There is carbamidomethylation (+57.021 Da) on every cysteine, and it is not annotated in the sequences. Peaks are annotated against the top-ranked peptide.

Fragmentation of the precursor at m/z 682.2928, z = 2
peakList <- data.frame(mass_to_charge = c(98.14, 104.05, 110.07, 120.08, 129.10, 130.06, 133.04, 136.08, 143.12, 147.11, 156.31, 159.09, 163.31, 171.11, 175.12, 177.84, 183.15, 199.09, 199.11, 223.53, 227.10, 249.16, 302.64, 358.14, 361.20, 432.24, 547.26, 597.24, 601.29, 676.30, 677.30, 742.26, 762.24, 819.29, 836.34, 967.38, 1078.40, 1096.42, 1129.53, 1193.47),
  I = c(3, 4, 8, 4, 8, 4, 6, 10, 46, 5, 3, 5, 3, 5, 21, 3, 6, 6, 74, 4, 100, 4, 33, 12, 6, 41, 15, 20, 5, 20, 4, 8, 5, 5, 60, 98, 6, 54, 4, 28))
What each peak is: y1+ +R = 175.12; y2+ +W = 361.20; y3+ +A = 432.24; y4+ +D = 547.26; y5+ +E = 676.30; y6+ +C = 836.34; y7+ +M = 967.38; y8+ +E = 1096.42; y9+ +P = 1193.47; y9++ = 597.24; b2+ +GL = 171.11; y8-H2O+ = 1078.40; a2+ = 143.12; int. PE-CO = 199.11; int. PE = 227.10; int. PEM = 358.14; int. PEMCED = 762.24; imm(M) = 104.05; imm(C(cam)) = 133.04; imm(W) = 159.09
Likeliest peptide: GLPEMCEDAWR
P(correct): 99%
Modifications: only the fixed ones
Molecular formula: C57H86N16O19S2
Monoisotopic mass: 1362.5697 Da
Precursor error: +1.0 ppm
Cleavages seen: 9 of 10
Observed mass: 1362.571 Da
Residues whose order the peaks leave open: G1-L2

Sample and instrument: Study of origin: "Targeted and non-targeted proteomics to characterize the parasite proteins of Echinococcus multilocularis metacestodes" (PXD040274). The biological material was derived from Echinococcus multilocularis. The sample: material: metacestode vesicle tissue; method: nanoLC C18, Q Exactive, data-dependent label-free. enzyme=trypsin. Fragmentation was done with HCD.